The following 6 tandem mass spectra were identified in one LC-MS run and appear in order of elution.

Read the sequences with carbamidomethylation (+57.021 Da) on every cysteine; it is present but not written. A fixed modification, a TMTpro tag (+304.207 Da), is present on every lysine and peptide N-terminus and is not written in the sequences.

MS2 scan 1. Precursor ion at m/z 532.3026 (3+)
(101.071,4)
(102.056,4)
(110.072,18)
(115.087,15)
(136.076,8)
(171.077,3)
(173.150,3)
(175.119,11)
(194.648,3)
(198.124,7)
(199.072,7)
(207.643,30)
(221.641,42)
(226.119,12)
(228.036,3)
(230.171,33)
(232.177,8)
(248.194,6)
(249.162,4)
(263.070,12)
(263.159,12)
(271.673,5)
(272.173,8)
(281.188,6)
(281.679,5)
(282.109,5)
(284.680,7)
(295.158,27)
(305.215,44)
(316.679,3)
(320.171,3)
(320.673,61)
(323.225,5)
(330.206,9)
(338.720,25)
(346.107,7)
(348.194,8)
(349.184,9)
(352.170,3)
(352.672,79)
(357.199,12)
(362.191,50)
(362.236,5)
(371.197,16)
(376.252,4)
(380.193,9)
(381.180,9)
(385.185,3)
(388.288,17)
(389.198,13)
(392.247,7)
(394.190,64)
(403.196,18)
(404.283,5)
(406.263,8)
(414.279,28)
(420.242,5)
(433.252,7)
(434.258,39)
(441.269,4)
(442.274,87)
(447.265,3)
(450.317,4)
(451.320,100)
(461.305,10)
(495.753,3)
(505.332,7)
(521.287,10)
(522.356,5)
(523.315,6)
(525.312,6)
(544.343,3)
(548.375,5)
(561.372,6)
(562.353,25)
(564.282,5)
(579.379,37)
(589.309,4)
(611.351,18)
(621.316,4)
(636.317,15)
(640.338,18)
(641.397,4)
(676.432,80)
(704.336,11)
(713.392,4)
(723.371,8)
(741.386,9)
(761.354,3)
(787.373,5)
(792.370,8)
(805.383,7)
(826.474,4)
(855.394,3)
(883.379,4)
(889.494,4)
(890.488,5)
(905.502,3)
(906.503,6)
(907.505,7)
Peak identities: 451.320 -> y1; 579.379 -> y2; 676.432 -> y3; 338.720 -> y3++; 442.274 -> b1; 221.641 -> b1++; 589.309 -> b2; 295.158 -> b2++; 704.336 -> b3; 352.672 -> b3++; 805.383 -> b4; 403.196 -> b4++; 561.372 -> y2-H2O; 562.353 -> y2-NH3; 281.679 -> y2-NH3++; 330.206 -> y3-NH3++; 525.312 -> b2-CH4SO; 640.338 -> b3-CH4SO; 741.386 -> b4-CH4SO; 787.373 -> b4-H2O; 394.190 -> b4-H2O++; 414.279 -> a1; 198.124 -> PQ-CO internal; 226.119 -> PQ internal; 263.070 -> M[Oxidation]D internal; 101.071 -> immonium Q; 110.072 -> immonium H; 305.215 -> cleaved tag
Possible peptides:
- HM[Oxidation]DTLPQK isolated at M+1 | 0.99
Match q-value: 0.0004; From protein: Adenylosuccinate synthetase, chloroplastic (PURA, Q96529); Residues whose order the peaks leave open: none

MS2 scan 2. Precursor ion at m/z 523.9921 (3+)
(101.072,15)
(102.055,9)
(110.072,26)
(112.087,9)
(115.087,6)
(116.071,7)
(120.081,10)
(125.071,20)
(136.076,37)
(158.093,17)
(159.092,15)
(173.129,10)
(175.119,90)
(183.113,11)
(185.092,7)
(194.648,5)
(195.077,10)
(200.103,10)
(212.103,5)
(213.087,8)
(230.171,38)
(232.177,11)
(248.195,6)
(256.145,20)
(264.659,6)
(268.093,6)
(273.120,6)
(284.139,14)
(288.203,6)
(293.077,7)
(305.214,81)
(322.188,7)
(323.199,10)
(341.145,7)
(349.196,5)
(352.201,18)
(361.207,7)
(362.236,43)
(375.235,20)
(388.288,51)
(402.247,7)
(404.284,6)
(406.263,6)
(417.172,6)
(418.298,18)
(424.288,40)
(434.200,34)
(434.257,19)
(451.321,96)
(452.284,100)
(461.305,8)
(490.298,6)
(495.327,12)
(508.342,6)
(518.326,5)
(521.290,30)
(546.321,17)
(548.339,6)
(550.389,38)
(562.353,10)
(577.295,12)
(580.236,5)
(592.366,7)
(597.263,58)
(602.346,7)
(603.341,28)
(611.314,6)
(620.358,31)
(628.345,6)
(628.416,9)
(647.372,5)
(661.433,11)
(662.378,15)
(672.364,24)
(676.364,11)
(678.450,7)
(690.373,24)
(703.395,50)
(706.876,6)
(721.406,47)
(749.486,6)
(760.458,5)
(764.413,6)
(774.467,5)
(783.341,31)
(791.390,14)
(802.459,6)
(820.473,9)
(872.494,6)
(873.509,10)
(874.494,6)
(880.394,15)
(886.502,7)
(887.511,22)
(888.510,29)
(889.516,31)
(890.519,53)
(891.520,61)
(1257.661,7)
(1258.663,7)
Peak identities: 451.321 -> y1; 550.389 -> y2; 678.450 -> y3; 749.486 -> y4; 434.257 -> b1; 521.290 -> b2; 620.358 -> b3; 721.406 -> b4; 820.473 -> b5; 891.520 -> b6; 602.346 -> b3-H2O; 703.395 -> b4-H2O; 802.459 -> b5-H2O; 873.509 -> b6-H2O; 406.263 -> a1; 592.366 -> a3; 101.072 -> immonium Q; 102.055 -> immonium E; 305.214 -> cleaved tag
Possible peptides:
- ESVTVAQVK isolated at M+1 | 0.99
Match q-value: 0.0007; Residues whose order the peaks leave open: none

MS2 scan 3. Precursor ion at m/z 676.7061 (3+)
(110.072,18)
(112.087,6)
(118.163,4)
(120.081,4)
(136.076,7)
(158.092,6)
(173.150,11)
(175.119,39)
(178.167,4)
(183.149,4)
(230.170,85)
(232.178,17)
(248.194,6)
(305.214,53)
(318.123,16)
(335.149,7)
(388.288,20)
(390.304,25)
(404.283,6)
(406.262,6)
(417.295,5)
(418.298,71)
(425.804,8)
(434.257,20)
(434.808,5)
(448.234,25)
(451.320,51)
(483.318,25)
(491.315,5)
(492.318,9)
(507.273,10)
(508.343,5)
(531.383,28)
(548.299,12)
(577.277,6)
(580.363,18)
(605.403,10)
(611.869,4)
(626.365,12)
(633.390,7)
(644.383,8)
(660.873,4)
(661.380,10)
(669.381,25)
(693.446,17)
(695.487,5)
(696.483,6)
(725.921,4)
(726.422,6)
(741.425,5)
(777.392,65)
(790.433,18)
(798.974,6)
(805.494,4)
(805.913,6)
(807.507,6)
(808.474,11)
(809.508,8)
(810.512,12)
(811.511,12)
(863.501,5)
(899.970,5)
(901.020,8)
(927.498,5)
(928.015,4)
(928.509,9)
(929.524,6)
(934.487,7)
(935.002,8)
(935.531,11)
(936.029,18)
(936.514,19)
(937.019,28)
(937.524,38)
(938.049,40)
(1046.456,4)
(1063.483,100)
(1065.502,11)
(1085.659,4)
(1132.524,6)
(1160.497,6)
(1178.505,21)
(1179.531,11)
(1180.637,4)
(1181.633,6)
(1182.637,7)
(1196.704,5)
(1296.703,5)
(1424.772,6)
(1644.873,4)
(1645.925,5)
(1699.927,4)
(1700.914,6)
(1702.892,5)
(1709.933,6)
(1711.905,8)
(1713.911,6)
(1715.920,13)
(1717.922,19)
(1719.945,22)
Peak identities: 175.119 -> y1; 335.149 -> y2; 448.234 -> y3; 577.277 -> y4; 777.392 -> y6; 1063.483 -> y9; 1178.505 -> y10; 805.913 -> y11++; 418.298 -> b1; 425.804 -> b2++; 483.318 -> b3++; 626.365 -> b6++; 726.422 -> b8++; 927.498 -> b11++; 158.092 -> y1-NH3; 318.123 -> y2-NH3; 1046.456 -> y9-NH3; 1160.497 -> y10-H2O; 417.295 -> b2-NH3++; 660.873 -> b7-H2O++; 390.304 -> a1; 112.087 -> immonium R-NH3; 305.214 -> cleaved tag
Possible peptides:
- LKN[Deamidated]GNDSLEICR | 0.99
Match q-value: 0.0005; Residues whose order the peaks leave open: G4-D6, S7-L8

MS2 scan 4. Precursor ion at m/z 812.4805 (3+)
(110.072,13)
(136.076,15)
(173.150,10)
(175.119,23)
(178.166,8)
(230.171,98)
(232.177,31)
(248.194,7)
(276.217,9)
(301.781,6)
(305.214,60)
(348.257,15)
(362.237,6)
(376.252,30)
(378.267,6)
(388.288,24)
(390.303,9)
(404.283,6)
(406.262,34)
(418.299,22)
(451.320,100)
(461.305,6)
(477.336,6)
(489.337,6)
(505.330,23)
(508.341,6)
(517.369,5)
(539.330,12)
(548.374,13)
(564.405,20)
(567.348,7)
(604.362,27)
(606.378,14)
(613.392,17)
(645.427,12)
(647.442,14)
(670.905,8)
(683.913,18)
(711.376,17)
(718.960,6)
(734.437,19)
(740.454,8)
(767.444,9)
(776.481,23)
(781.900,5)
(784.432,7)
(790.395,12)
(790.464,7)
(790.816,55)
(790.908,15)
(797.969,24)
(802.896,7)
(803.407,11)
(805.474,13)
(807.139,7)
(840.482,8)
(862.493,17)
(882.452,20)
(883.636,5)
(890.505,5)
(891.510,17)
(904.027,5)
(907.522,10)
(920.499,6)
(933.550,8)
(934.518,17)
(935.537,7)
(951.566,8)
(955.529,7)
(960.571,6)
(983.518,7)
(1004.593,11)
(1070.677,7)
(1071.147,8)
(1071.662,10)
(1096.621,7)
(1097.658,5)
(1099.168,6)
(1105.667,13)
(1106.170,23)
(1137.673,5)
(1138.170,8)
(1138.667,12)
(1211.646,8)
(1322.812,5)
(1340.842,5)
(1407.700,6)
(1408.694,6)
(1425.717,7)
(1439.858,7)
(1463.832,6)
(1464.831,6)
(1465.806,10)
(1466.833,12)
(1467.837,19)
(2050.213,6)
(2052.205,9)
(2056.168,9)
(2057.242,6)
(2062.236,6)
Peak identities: 451.320 -> y1; 564.405 -> y2; 840.482 -> y4; 406.262 -> b1; 505.330 -> b2; 606.378 -> b3; 734.437 -> b4; 805.474 -> b5; 934.518 -> b6; 683.913 -> b7++; 740.454 -> b8++; 797.969 -> b9++; 862.493 -> b10++; 647.442 -> y3-CH4SO; 776.481 -> y4-CH4SO; 891.510 -> y5-CH4SO; 1004.593 -> y6-CH4SO; 378.267 -> a1; 477.336 -> a2; 790.464 -> EKLD internal; 305.214 -> cleaved tag
Possible peptides:
- TVTQAEKLDEM[Oxidation]LK isolated at M+1 | 0.90
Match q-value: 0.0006; Residues whose order the peaks leave open: none

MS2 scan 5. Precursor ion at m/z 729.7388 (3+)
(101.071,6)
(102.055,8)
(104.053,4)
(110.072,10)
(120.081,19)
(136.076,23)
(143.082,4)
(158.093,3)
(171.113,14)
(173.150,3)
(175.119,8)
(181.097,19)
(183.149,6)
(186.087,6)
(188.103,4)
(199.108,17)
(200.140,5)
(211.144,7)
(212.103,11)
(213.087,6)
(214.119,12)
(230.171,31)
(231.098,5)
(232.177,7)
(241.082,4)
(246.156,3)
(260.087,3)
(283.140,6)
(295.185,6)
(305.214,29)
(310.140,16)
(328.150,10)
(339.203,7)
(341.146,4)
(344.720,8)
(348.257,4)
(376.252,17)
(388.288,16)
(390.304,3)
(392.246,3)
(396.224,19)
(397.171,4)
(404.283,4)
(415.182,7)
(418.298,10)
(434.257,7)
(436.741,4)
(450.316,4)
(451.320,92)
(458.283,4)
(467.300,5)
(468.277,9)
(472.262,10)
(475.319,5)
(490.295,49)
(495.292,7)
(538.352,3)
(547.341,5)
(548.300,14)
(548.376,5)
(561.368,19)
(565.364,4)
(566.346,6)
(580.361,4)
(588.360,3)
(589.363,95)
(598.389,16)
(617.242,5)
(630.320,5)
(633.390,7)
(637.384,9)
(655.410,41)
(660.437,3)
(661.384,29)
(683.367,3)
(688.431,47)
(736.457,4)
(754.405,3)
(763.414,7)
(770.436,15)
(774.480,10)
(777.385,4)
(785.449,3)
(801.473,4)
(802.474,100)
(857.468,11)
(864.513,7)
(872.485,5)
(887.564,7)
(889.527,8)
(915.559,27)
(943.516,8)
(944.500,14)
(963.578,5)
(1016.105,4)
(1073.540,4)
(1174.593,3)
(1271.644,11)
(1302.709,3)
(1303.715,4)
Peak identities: 451.320 -> y1; 598.389 -> y2; 655.410 -> y3; 770.436 -> y4; 857.468 -> y5; 944.500 -> y6; 1073.540 -> y7; 1174.593 -> y8; 1271.644 -> y9; 376.252 -> b1; 490.295 -> b2; 589.363 -> b3; 688.431 -> b4; 802.474 -> b5; 915.559 -> b6; 785.449 -> b5-NH3; 348.257 -> a1; 561.368 -> a3; 660.437 -> a4; 774.480 -> a5; 887.564 -> a6; 171.113 -> PT-CO internal; 181.097 -> PT-H2O internal; 183.149 -> IP-CO internal; 199.108 -> PT internal; 211.144 -> IP internal; 213.087 -> TE-H2O internal; 214.119 -> NV internal; 231.098 -> TE internal; 260.087 -> SDG internal; 310.140 -> PTE-H2O internal; 328.150 -> PTE internal; 415.182 -> PTES internal; 617.242 -> PTESSD internal; 102.055 -> immonium E; 120.081 -> immonium F; 305.214 -> cleaved tag
Possible peptides:
- ANVVNIPTESSDGFK isolated at M+1 | 0.99
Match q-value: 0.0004; Residues whose order the peaks leave open: none

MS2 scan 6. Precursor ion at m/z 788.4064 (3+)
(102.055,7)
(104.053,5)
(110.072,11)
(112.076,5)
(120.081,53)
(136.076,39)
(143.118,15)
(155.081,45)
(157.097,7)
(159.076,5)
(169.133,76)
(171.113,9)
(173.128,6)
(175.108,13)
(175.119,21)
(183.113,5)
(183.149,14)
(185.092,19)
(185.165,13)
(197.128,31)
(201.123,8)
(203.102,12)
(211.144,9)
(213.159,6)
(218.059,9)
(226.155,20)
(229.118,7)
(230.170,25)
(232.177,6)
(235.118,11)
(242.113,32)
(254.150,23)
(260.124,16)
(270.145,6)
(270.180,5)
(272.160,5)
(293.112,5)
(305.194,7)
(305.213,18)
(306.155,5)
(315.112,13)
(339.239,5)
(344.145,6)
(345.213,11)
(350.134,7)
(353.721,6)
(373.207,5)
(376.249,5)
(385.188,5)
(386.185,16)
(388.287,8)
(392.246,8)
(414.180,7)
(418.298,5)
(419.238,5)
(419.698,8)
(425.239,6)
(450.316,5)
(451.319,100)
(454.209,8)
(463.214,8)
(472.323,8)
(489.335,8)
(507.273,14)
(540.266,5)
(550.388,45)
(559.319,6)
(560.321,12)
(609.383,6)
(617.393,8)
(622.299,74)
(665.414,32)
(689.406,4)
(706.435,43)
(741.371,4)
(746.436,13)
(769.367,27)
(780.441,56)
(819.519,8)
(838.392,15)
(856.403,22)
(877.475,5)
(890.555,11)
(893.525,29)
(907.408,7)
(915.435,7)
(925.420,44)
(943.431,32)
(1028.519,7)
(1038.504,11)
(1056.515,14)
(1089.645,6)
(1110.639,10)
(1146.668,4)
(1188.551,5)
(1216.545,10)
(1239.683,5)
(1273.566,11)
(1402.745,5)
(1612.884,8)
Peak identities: 451.319 -> y1; 550.388 -> y2; 665.414 -> y3; 780.441 -> y4; 893.525 -> y5; 1089.645 -> y7; 1146.668 -> y8; 392.246 -> b1; 507.273 -> b2; 622.299 -> b3; 769.367 -> b4; 856.403 -> b5; 943.431 -> b6; 1056.515 -> b7; 1216.545 -> b8; 1273.566 -> b9; 1402.745 -> y10-NH3; 838.392 -> b5-H2O; 925.420 -> b6-H2O; 1038.504 -> b7-H2O; 741.371 -> a4; 915.435 -> a6; 1028.519 -> a7; 1188.551 -> a8; 155.081 -> GP internal; 169.133 -> PV-CO internal; 173.128 -> SL-CO internal; 183.113 -> SL-H2O internal; 185.165 -> VI-CO internal; 197.128 -> PV internal; 201.123 -> SL internal; 213.159 -> VI internal; 218.059 -> CG internal; 229.118 -> ID internal; 254.150 -> GPV internal; 315.112 -> CGP internal; 344.145 -> IDD internal; 350.134 -> DFS internal; 414.180 -> CGPV internal; 425.239 -> PVID internal; 540.266 -> PVIDD internal; 120.081 -> immonium F; 305.213 -> cleaved tag
Possible peptides:
- SDDFSSLCGPVIDDVK isolated at M+1 | 0.99
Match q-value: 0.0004; Residues whose order the peaks leave open: P10-V11

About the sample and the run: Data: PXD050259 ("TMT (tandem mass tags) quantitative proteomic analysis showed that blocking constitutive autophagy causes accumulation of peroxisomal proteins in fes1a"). Derived from Arabidopsis thaliana. Conditions of this sample: material: seedlings; medium: MS solid medium. Peptides were generated by digestion with trypsin. Tandem mass spectra were obtained on Q Exactive HF by means of HCD fragmentation.